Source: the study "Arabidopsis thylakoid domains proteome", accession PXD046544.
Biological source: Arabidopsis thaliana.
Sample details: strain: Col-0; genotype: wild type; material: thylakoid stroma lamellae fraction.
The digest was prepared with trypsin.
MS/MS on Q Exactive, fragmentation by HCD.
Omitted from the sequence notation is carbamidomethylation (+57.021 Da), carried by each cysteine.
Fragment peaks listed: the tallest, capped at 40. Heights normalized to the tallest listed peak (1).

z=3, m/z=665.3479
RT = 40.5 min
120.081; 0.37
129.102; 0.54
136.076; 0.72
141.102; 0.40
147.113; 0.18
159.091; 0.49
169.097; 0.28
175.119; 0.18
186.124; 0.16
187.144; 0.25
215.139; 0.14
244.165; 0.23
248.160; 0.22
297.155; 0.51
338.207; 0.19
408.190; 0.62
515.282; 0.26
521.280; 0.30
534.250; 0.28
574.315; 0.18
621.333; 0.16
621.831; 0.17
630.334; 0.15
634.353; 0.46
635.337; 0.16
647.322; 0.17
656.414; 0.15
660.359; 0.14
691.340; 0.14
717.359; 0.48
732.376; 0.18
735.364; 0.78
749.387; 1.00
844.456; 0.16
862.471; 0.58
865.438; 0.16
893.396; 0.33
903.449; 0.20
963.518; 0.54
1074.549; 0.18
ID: GYKGDLTPAQTLDLLCTK, probability 0.98
Elemental formula: C87H144N22O29S
Monoisotopic mass: 1993.0190 Da
Error: +1.4 ppm
Matched intensity: 73%
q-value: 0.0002
Measured neutral mass: 1993.022 Da
Peak assignments:
| m/z | ion |
|---|---|
| 749.387 | y6 |
| 735.364 | b7 |
| 136.076 | Imm-Y |
| 408.190 | y3 |
| 862.471 | y7 |
| 963.518 | y8 |
| 129.102 | y1-H2O |
| 297.155 | internal PAQ |
| 717.359 | b7-H2O |
| 634.353 | y5 |
| 141.102 | internal PA-CO |
| 521.280 | y4 |
| 169.097 | internal PA |
| 187.144 | internal LT-CO |
| 248.160 | y2 |
| 903.449 | b9 |
| 147.113 | y1 |
| 1074.549 | y9-NH3 |
| 621.831 | y11-NH3++ |
| 186.124 | internal KG |
| 865.438 | b16-NH3++ |
| 621.333 | y11-H2O++ |
| 844.456 | y7-H2O |
| 630.334 | y11++ |
| 215.139 | internal LT |